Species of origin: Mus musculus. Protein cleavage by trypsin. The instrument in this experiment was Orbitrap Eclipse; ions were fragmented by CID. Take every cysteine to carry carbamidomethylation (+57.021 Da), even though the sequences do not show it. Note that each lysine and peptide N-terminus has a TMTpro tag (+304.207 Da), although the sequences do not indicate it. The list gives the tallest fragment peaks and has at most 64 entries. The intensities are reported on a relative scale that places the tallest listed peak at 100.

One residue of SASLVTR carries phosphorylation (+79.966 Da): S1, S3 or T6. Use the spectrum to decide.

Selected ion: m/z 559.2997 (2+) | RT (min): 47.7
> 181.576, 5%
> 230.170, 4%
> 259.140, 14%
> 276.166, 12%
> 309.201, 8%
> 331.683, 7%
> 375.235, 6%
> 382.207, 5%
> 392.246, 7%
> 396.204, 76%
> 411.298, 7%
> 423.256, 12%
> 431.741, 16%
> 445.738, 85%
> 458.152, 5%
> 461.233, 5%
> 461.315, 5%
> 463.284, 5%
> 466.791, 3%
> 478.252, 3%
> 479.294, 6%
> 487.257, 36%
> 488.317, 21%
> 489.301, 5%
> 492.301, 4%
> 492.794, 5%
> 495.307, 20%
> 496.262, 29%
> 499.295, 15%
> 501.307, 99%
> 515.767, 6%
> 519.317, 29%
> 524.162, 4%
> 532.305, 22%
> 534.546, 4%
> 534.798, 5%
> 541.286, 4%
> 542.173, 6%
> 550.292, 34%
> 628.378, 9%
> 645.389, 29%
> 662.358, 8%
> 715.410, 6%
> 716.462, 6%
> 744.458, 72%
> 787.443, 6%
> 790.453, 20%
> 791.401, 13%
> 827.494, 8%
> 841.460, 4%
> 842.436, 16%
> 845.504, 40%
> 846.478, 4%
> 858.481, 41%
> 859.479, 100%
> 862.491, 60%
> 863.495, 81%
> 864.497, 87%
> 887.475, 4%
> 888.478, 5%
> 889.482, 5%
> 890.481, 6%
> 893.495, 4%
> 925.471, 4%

It sits on S3: SAS(ph)LVTR. A modification at S3 accounts for b1 at 392.246 and b2 at 463.284, whereas one at S1 does not. On the basis of y2 at 276.166, y4 at 488.317 and b5 at 842.436, the site that fits is S3, not T6.

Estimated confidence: high
Identified fragments:
- 276.166: y2
- 375.235: y3
- 488.317: y4
- 392.246: b1
- 463.284: b2
- 842.436: b5
- 259.140: y2-NH3
- 628.378: y6-H3PO4
- 532.305: b3-H3PO4
- 645.389: b4-H3PO4
- 744.458: b5-H3PO4
- 845.504: b6-H3PO4
- 925.471: b6-H2O
- 550.292: precursor-H2O++